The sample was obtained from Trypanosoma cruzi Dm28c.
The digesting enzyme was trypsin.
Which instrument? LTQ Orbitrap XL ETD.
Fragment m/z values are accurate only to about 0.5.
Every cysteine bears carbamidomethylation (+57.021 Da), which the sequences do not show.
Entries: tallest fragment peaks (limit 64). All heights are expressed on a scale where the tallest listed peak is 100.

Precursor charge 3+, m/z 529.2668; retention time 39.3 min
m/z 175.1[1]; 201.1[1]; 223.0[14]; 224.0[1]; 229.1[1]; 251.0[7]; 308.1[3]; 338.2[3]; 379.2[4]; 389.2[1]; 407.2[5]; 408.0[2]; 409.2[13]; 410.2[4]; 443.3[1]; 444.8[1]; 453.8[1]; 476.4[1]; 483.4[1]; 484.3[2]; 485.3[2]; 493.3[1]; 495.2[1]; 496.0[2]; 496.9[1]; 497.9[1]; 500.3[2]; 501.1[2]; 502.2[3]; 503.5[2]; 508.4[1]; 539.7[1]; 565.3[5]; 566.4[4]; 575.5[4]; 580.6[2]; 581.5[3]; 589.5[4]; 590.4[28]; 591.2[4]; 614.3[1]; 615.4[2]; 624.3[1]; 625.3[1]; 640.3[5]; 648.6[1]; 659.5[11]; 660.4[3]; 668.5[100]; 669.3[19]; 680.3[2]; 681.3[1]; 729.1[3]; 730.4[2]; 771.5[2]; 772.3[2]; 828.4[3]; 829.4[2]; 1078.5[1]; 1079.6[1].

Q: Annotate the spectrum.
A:
- 338.2: y2 +YR
- 409.2: y3 +A
- 565.3: y5 +GV
- 590.4: y10^2
- 640.3: y11^2 +V
- 668.5: y12^2 +G
- 251.0: b2 +SY
- 308.1: b3 +G
- 407.2: b4 +V
- 589.5: b11^2
- 581.5: y10-H2O^2
- 659.5: y12-H2O^2
- 223.0: a2
- 379.2: a4
- 408.0: b4 iso1
- 410.2: y3 iso1

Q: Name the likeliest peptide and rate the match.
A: SYGVLKEEDGVAYR (near certain, 99%)